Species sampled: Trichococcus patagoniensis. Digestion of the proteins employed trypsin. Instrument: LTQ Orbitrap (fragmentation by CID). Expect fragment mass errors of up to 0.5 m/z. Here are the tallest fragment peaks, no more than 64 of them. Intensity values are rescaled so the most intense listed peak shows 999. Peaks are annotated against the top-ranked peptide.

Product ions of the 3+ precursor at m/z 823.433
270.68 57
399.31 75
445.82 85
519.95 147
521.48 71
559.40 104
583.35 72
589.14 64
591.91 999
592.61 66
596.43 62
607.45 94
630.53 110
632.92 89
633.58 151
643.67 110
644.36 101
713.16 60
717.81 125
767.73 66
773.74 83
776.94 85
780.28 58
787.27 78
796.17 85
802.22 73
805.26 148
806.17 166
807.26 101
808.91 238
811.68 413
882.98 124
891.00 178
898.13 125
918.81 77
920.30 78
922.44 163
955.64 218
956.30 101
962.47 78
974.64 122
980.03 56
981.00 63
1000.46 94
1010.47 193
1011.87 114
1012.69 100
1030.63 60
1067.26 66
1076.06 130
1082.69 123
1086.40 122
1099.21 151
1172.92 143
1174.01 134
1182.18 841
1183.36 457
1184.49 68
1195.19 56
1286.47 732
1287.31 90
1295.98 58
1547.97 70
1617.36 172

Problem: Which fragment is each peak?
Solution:
y12^2 591.91
y12 1182.18
b11 1286.47
y12 isotope 1183.36
y18^2 955.64
b18^2 1010.47
y17^2 891.00
y10 922.44
y6 519.95
y20^2 1076.06
b8-H2O 898.13
y20^3 717.81
b15^2 882.98
b17^2 974.64
y19^2 1011.87
b11^2 643.67
b11 isotope 1287.31
y7 632.92
y15^2 776.94
b4 445.82
b13^2 773.74
b16^2 918.81
y15-H2O^2 767.73

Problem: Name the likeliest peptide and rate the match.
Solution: FGLQIEDIEKIPYAM[Oxidation]AIAGGSTK (99%)